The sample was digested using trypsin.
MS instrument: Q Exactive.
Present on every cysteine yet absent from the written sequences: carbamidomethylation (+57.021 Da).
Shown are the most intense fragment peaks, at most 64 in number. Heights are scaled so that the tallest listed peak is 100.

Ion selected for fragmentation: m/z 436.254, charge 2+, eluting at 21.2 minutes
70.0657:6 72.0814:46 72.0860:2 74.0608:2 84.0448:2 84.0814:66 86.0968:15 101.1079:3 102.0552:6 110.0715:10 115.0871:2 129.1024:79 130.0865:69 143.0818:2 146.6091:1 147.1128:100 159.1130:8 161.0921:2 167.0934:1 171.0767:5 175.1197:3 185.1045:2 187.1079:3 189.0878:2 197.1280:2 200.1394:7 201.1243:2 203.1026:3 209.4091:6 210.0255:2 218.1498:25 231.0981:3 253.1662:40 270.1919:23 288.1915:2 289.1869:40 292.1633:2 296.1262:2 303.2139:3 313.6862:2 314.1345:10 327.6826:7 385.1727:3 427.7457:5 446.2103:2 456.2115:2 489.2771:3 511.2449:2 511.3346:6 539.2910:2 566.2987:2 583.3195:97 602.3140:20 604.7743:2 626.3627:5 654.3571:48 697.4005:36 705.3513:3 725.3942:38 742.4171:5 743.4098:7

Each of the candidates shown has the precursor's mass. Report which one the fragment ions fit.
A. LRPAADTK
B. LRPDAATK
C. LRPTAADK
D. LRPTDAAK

The answer is D, LRPTDAAK. Totals of matched b and y ions: 4 for A, 4 for B, 4 for C and 10 for D.

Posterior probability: 0.95
Assigned peaks: 70.0657 imm. P, 74.0608 imm. T, 84.0814 imm. K-NH3, 86.0968 imm. L/I, 101.1079 imm. K, 115.0871 AA-CO internal, 129.1024 y1-H2O, 130.0865 y1-NH3, 143.0818 AA internal, 147.1128 y1, 200.1394 y2-H2O, 201.1243 y2-NH3, 218.1498 y2, 253.1662 b2-NH3, 270.1919 b2, 289.1869 y3, 292.1633 b5²⁺, 296.1262 PTD-H2O internal, 314.1345 PTD internal, 327.6826 b6²⁺, 385.1727 PTDA internal, 456.2115 PTDAA internal, 566.2987 b5-NH3, 583.3195 b5, 602.3140 y6, 626.3627 a6, 654.3571 b6, 697.4005 a7, 725.3942 b7